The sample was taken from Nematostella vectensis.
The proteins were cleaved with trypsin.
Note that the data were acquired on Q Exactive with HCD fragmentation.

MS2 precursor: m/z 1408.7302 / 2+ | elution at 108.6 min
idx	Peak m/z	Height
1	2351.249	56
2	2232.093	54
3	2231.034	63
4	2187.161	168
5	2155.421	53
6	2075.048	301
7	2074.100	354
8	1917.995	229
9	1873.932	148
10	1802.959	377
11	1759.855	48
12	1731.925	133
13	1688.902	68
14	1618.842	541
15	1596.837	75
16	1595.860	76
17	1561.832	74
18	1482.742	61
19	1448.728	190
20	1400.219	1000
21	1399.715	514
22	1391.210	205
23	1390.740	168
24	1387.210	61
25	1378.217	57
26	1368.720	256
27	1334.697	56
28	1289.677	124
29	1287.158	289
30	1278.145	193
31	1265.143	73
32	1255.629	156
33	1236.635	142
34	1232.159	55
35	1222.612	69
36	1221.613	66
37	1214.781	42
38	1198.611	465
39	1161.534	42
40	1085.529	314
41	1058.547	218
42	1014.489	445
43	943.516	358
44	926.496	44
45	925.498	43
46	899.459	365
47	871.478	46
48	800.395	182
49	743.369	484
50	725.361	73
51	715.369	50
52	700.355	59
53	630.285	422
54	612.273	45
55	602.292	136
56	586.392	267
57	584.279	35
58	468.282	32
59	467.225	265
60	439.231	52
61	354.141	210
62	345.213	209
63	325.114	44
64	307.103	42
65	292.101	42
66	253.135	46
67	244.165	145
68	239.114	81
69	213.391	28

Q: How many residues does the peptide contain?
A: The peptide has 25 residues.

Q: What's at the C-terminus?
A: K, that is, lysine.

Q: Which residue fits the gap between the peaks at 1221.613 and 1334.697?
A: The observed gap, 113.084, agrees with the residue mass of leucine or isoleucine (L/I), 113.084.

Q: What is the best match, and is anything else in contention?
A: HTDLYLGVDALGLNIYDQNDKLTPK
How sure: almost certain, 99%

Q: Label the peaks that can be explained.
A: 239.114 (b2) | 244.165 (y2) | 345.213 (y3) | 354.141 (b3) | 439.231 (a4) | 467.225 (b4) | 586.392 (y5) | 602.292 (a5) | 612.273 (b5-H2O) | 630.285 (b5) | 725.361 (b6-H2O) | 743.369 (b6) | 800.395 (b7) | 899.459 (b8) | 925.498 (y8-H2O) | 926.496 (y8-NH3) | 943.516 (y8) | 1014.489 (b9) | 1058.547 (y9) | 1085.529 (b10) | 1198.611 (b11) | 1221.613 (y10) | 1222.612 (y10 isotope) | 1232.159 (y22^2+) | 1236.635 (b22^2+) | 1255.629 (b12) | 1278.145 (b23-H2O^2+) | 1287.158 (b23^2+) | 1289.677 (y23^2+) | 1334.697 (y11) | 1368.720 (b13) | 1399.715 (precursor-H2O^2+) | 1400.219 (precursor-NH3^2+) | 1448.728 (y12) | 1482.742 (b14) | 1561.832 (y13) | 1595.860 (b15) | 1618.842 (y14) | 1731.925 (y15) | 1802.959 (y16) | 1873.932 (b17) | 1917.995 (y17) | 2074.100 (y19) | 2187.161 (y20) | 2231.034 (b20)

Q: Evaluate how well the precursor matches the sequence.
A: The calculated m/z is 1408.7269, so the error is +2.4 ppm.

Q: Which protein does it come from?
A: FERM domain-containing protein (NEMVEDRAFT_v1g247943, A7SXF9), residues 215 to 239.

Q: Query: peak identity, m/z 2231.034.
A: That's b20 at m/z 2231.034, in other words the first 20 residues (HTDLYLGVDALGLNIYDQND), charge 1+.